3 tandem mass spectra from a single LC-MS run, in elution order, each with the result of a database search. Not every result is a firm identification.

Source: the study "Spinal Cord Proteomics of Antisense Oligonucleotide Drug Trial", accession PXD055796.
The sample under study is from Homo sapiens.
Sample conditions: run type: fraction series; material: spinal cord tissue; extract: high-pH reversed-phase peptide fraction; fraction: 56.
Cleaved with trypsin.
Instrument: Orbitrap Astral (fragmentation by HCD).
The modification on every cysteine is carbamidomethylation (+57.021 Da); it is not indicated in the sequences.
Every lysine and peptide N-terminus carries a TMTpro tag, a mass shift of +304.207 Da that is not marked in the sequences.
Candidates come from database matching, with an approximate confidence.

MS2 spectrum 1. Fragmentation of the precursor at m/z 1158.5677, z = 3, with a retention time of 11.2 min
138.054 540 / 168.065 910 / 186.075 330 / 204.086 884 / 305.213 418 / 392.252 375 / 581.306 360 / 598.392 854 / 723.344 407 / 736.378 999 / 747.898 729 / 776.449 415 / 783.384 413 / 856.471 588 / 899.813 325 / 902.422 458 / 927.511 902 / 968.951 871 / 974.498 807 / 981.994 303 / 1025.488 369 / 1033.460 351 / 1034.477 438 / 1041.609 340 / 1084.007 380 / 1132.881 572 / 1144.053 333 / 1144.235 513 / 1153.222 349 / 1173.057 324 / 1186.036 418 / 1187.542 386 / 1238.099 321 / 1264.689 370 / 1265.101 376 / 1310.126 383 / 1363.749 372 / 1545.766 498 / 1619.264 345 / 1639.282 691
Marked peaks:
598.392 → y2
856.471 → y4
927.511 → y5
1264.689 → y8
1363.749 → y9
747.898 → y10^2+
392.252 → b1
736.378 → b5
974.498 → b7
723.344 → b12^2+
1310.126 → y20-17^2+
1265.101 → b21-17^2+
305.213 → tag ion
What it could be:
- STAGDTHLGGEDFDN[+0.9840]RMVSHLAEEFK selected as M+1 [85%]
PTMs: deamidation on N15

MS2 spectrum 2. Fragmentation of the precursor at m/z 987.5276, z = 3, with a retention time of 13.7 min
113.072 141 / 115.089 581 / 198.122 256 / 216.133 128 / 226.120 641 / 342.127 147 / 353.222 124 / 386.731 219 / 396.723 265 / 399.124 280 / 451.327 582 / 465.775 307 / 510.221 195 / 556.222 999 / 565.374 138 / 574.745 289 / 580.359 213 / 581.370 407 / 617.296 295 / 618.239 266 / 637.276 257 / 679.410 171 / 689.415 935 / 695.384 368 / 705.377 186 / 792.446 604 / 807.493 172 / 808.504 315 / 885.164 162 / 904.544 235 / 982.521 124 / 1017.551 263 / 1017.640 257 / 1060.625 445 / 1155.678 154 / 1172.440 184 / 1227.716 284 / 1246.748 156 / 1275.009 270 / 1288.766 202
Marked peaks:
451.327 → y1
580.359 → y2
695.384 → y3
792.446 → y4
396.723 → y4^2+
1017.551 → y6
689.415 → b4
342.127 → internal DPE
556.222 → internal PEDVD
What it could be:
- DLGVTRLLDPEDVDVPQPDEK selected as M+2 [35%]
- DLGVTRLLDPEDVDVPQ[+0.9840]PDEK selected as M+1 [25%]
The extra dalton could be deamidation or an isotope peak.

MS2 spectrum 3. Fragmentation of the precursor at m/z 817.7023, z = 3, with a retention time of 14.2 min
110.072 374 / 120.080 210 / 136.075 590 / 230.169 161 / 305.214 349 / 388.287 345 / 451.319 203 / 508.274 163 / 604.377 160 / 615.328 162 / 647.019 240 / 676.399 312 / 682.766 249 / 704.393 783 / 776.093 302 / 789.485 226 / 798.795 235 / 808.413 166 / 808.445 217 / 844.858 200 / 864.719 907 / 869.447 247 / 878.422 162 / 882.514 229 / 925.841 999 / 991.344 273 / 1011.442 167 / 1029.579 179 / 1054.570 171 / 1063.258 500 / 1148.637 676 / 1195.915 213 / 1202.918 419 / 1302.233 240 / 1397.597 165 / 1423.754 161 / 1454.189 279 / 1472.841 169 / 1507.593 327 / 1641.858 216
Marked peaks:
1011.442 → b6
120.080 → Imm-F
136.075 → Imm-Y
305.214 → tag ion
What it could be:
- NESCSENYTTDFIYQLY [60%]